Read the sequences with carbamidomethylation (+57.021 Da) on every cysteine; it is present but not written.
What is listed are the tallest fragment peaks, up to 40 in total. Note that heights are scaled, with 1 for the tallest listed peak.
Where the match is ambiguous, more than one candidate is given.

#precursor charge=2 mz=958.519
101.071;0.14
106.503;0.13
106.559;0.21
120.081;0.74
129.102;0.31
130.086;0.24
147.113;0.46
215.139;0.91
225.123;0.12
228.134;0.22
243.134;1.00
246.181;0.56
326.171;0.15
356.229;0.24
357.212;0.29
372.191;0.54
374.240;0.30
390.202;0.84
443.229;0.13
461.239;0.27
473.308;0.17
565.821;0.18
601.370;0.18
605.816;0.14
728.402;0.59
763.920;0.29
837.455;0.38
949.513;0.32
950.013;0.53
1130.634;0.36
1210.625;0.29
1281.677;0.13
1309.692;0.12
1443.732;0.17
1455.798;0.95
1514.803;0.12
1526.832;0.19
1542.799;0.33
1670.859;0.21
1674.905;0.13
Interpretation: EIFAPLDERMLGAVQVK
Match probability: 99%
Backbone bonds with an ion: 9 of 16; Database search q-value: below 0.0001; Protein's organism: Homo sapiens; Residues the ladder does not order: E1-I2, P5-D7, E8-L11, G12-A13
Interpreted peaks:
  101.071 imm(Q)
  120.081 imm(F)
  129.102 y1-H2O
  130.086 y1-NH3
  147.113 y1
  215.139 a2
  225.123 b2-H2O
  228.134 int(VQ)
  243.134 b2
  246.181 y2
  326.171 int(PLD)
  356.229 y3-H2O
  357.212 y3-NH3
  372.191 b3-H2O
  374.240 y3
  390.202 b3
  443.229 b4-H2O
  461.239 b4
  473.308 y4
  565.821 y10++
  601.370 y6
  728.402 y13++
  763.920 y14++
  837.455 y15++
  949.513 precursor-H2O++
  950.013 precursor-NH3++
  1130.634 y10
  1443.732 b13
  1455.798 y13
  1514.803 a14
  1526.832 y14
  1542.799 b14
  1670.859 b15

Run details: The sample originates from Homo sapiens. Protein cleavage by trypsin. Precursors were fragmented using HCD.